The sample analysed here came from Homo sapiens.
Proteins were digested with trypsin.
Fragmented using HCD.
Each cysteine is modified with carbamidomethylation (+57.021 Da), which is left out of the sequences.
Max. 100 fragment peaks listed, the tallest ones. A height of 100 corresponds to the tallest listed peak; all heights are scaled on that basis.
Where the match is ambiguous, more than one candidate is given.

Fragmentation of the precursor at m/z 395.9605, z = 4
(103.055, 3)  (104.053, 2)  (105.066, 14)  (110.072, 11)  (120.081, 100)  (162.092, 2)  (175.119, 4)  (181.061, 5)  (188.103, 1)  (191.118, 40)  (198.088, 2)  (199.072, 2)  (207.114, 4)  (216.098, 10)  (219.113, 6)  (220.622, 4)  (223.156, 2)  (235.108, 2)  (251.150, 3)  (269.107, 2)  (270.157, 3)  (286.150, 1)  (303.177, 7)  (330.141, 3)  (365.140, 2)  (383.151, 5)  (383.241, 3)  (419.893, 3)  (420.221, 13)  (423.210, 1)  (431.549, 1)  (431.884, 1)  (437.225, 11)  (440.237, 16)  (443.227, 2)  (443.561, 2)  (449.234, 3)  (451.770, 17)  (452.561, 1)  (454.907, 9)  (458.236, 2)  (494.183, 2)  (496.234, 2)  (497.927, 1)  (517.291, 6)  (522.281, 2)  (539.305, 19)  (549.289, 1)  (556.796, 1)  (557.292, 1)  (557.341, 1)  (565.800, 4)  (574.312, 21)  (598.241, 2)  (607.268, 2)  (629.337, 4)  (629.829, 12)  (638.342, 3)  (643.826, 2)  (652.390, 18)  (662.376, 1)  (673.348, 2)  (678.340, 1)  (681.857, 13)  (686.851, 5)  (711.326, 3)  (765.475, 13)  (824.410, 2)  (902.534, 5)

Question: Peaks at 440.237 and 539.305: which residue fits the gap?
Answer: A residue mass of 99.068, that of valine (V), matches the observed gap of 99.068.

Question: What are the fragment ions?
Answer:
* 175.119 = y1 +R
* 303.177 = y2 +Q
* 440.237 = y3 +H
* 220.622 = y3(2+)
* 539.305 = y4 +V
* 270.157 = y4(2+)
* 652.390 = y5 +I
* 765.475 = y6 +L
* 383.241 = y6(2+)
* 902.534 = y7 +H
* 451.770 = y7(2+)
* 517.291 = y8(2+) +M
* 574.312 = y9(2+) +N
* 638.342 = y10(2+) +Q
* 681.857 = y11(2+) +S
* 454.907 = y11(3+)
* 219.113 = b2 +AF
* 286.150 = y2-NH3
* 423.210 = y3-NH3
* 522.281 = y4-NH3
* 565.800 = y9-NH3(2+)
* 629.829 = y10-NH3(2+)
* 673.348 = y11-NH3(2+)
* 191.118 = a2
* 188.103 = int SQ-CO
* 198.088 = int SQ-H2O
* 207.114 = int FS-CO
* 216.098 = int SQ
* 223.156 = int HL-CO
* 235.108 = int FS
* 251.150 = int HL
* 269.107 = int MH
* 330.141 = int SQN
* 383.151 = int NMH
* 496.234 = int NMHL
* 104.053 = imm. M
* 110.072 = imm. H
* 120.081 = imm. F

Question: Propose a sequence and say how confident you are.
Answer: AFSQNMHLIVHQR
Match confidence: secure, 99%

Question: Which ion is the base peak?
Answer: Peak at m/z 120.081, assigned imm. F: the immonium ion of phenylalanine.

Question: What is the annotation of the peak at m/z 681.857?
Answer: Peak m/z 681.857 -> y11(2+): the last 11 residues (SQNMHLIVHQR), charge 2+.

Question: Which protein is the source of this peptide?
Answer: Endothelial zinc finger protein induced by tumor necrosis factor alpha (ZNF71, Q9NQZ8), residues 250 to 262.

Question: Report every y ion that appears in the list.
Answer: y1, y2, y3, y4, y5, y6, y7, y8, y9, y10 and y11.